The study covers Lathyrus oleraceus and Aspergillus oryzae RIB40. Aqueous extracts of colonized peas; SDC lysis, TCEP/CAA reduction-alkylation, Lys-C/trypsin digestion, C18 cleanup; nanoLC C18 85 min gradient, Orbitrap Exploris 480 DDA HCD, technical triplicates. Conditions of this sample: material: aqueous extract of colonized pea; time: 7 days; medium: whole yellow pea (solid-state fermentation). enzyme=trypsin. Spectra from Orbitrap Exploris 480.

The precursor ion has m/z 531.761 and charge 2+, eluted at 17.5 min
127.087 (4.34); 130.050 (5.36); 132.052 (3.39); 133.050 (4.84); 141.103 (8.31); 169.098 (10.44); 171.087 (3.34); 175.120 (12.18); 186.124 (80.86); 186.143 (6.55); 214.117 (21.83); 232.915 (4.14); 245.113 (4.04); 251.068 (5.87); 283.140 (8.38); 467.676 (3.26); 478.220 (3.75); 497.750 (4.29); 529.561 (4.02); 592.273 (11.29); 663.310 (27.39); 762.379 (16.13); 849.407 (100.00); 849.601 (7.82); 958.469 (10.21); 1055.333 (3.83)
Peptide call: NVSVANSTDR
Chance of being right: 0.99
Mods: none; Formula: C41H71N15O18; Calculated mass: 1061.5102 Da; Intensity explained: 75%; Backbone bonds with an ion: 6 of 9; Observed mass: 1061.507 Da; Residues the ladder does not order: N1-V2, S7-D9
Interpreted peaks:
175.120	y1
186.124	a2
214.117	b2
283.140	b3-H2O
478.220	y4
592.273	y5
663.310	y6
762.379	y7
849.407	y8